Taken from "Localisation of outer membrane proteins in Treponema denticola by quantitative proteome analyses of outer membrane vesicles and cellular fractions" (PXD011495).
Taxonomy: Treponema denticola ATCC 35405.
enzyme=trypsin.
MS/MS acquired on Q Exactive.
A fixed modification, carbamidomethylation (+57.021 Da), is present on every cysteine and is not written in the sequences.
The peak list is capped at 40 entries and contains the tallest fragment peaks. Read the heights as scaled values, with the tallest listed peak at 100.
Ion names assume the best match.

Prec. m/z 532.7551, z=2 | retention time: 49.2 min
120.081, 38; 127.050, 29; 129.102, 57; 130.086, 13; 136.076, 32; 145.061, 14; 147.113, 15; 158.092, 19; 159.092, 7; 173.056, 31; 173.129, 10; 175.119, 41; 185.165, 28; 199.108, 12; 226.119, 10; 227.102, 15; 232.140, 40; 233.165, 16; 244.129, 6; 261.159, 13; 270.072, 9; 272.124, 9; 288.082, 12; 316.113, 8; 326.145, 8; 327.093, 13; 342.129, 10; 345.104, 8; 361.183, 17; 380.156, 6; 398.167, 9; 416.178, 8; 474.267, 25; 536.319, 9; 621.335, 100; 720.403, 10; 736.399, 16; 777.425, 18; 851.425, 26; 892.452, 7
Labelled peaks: [(175.119, "y1+ +R"), (232.140, "y2+ +G"), (361.183, "y3+ +E"), (474.267, "y4+ +L"), (621.335, "y5+ +F"), (720.403, "y6+ +V"), (777.425, "y7+ +G"), (892.452, "y8+ +D"), (173.056, "b2+ +GD"), (288.082, "b3+ +D"), (345.104, "b4+ +G"), (158.092, "y1-NH3+"), (270.072, "b3-H2O+"), (327.093, "b4-H2O+"), (145.061, "a2+"), (233.165, "internal FL-CO"), (261.159, "internal FL"), (272.124, "internal DGV"), (120.081, "imm(F)")]
Matches:
1) GDDGVFLEGR - 99%
Error: +2.1 ppm
Explained intensity: 57%
Cleavages seen: 8 of 9
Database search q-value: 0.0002
Protein: Sulfatase-modifying factor enzyme-like domain-containing protein (TDE_2145, Q73KS2)
Measured neutral mass: 1063.496 Da
Residues whose order the peaks leave open: G1-D2